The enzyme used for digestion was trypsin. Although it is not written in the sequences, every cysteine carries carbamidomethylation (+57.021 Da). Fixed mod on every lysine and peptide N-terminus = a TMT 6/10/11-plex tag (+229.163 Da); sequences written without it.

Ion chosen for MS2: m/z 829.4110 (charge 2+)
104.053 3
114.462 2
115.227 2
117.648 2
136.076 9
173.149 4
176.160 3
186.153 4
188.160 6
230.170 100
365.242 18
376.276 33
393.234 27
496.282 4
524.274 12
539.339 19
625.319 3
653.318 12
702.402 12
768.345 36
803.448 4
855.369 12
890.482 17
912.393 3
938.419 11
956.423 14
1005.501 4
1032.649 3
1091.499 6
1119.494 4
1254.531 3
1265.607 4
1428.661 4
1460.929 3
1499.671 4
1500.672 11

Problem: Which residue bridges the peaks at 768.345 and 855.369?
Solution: For a gap of 87.024, the match is serine (S), with residue mass 87.032.

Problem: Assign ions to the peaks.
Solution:
376.28,y1 +K
539.34,y2 +Y
702.40,y3 +Y
803.45,y4 +T
890.48,y5 +S
1005.50,y6 +D
393.23,b1 +Y
524.27,b2 +M
653.32,b3 +E
768.35,b4 +D
855.37,b5 +S
956.42,b6 +T
1119.49,b7 +Y
938.42,b6-H2O
365.24,a1
496.28,a2
625.32,a3
1091.50,a7
104.05,imm. M
136.08,imm. Y
230.17,cleaved tag

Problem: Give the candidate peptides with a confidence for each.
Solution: YMEDSTYYK
Match probability: 0.99